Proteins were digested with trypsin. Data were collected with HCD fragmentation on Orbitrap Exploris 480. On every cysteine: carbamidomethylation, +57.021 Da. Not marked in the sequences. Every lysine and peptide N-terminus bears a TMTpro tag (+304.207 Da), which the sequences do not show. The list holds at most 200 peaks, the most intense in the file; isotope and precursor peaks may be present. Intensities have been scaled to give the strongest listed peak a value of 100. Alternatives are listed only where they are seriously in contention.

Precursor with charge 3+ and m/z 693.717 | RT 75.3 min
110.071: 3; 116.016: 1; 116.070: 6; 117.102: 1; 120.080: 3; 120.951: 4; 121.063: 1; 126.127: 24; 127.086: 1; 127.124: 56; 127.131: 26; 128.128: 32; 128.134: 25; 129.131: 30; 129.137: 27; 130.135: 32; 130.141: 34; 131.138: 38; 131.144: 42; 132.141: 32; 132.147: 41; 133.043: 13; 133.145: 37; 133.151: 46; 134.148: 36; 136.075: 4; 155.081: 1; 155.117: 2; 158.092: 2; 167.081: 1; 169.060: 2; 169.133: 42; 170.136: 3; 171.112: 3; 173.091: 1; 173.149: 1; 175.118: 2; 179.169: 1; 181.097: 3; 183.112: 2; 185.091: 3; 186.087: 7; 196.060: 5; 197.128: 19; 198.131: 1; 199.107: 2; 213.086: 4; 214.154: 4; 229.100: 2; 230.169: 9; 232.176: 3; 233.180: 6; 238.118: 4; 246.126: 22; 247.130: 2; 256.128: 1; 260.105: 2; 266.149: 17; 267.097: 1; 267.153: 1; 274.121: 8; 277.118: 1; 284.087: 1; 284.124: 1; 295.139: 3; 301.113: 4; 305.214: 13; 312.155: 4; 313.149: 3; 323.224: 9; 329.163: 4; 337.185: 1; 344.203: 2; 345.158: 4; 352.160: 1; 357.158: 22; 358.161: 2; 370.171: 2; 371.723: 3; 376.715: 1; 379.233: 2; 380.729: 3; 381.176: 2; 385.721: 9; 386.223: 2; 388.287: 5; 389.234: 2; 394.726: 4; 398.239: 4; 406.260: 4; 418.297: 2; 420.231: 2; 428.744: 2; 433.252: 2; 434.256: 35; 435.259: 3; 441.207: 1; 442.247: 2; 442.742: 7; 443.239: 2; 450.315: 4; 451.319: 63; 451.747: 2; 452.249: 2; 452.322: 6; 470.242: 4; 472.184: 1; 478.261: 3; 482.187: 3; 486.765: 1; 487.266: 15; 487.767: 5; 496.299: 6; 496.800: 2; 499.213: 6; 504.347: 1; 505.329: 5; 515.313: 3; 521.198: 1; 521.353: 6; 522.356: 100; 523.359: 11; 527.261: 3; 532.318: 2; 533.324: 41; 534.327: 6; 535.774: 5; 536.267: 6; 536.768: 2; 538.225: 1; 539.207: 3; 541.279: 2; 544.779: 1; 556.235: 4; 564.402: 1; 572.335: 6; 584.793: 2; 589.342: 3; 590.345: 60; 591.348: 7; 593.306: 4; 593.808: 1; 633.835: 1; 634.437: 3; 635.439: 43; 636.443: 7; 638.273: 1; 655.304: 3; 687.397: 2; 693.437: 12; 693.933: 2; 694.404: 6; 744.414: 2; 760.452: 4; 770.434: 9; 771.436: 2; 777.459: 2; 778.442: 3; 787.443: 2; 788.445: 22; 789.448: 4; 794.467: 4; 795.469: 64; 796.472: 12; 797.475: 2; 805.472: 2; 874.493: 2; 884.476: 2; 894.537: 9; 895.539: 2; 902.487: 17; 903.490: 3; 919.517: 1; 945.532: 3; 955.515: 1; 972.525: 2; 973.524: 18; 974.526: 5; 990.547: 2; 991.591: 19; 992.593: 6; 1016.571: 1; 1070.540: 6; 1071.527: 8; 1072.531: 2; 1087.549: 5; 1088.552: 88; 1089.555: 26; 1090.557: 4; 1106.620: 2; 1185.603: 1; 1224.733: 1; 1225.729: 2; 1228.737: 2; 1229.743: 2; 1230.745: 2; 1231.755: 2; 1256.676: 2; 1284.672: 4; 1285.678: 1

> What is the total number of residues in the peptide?
It has 14 residues.

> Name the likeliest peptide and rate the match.
EVGPTNADPVCLAK
Certainty: 0.99
Alternatives: none found

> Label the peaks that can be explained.
reporter ion	126.127
internal GP-CO	127.086
reporter ion	127.124
reporter ion	127.131
reporter ion	128.128
reporter ion	128.134
reporter ion	129.131
reporter ion	129.137
reporter ion	130.135
reporter ion	130.141
reporter ion	131.138
reporter ion	131.144
reporter ion	132.141
reporter ion	132.147
immonium C(cam)	133.043
reporter ion	133.145
reporter ion	133.151
reporter ion	134.148
internal GP	155.081
internal NA-CO	158.092
internal PV-CO	169.133
internal PV-CO M+1	170.136
internal PT-CO	171.112
internal PT-H2O	181.097
internal DP-CO	185.091
internal NA	186.087
internal PV	197.128
internal PV M+1	198.131
internal PT	199.107
internal DP	213.086
internal GPT-H2O	238.118
internal CL-CO	246.126
internal CL-CO M+1	247.130
internal GPT	256.128
internal VC	260.105
internal CL	274.121
internal ADP	284.124
internal PTN-H2O	295.139
internal NAD	301.113
cleaved tag	305.214
internal DPV	312.155
internal PTN	313.149
internal CLA	345.158
internal PVC	357.158
internal PVC M+1	358.161
internal GPTN	370.171
y(4) 2+	398.239
a(1)	406.260
b(1)	434.256
b(1) M+1	435.259
y(1)	451.319
y(1) M+1	452.322
internal PVCL	470.242
internal DPVC	472.184
y(6) 2+	496.299
y(6) 2+ M+1	496.800
internal PTNAD	499.213
y(2)-H2O	504.347
a(2)	505.329
b(2)-H2O	515.313
y(2)	522.356
y(2) M+1	523.359
b(2)	533.324
b(2) M+1	534.327
internal PVCLA	541.279
b(3)-H2O	572.335
b(3)	590.345
b(3) M+1	591.348
y(3)	635.439
y(3) M+1	636.443
b(4)	687.397
a(5)	760.452
b(5)-H2O	770.434
b(5)-H2O M+1	771.436
y(4)-H2O	777.459
y(4)-NH3	778.442
b(5)	788.445
b(5) M+1	789.448
y(4)	795.469
y(4) M+1	796.472
y(4) M+2	797.475
a(6)	874.493
b(6)-H2O	884.476
y(5)	894.537
y(5) M+1	895.539
b(6)	902.487
b(6) M+1	903.490
a(7)	945.532
b(7)-H2O	955.515
b(7)	973.524
b(7) M+1	974.526
y(6)	991.591
y(6) M+1	992.593
b(8)-H2O	1070.540
b(8)-NH3	1071.527
b(8)-NH3 M+1	1072.531
b(8)	1088.552
b(8) M+1	1089.555
b(8) M+2	1090.557
y(7)	1106.620
b(9)	1185.603
a(10)	1256.676
b(10)	1284.672
b(10) M+1	1285.678

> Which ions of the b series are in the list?
b1, b2, b3, b4, b5, b6, b7, b8, b9 and b10.

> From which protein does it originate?
Ceruloplasmin (CP, P00450), residues 524 to 537.

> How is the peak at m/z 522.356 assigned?
The m/z 522.356 peak is y(2), meaning the last 2 residues (AK), charge 1+.

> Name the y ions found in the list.
y1, y2, y3, y4, y5, y6 and y7.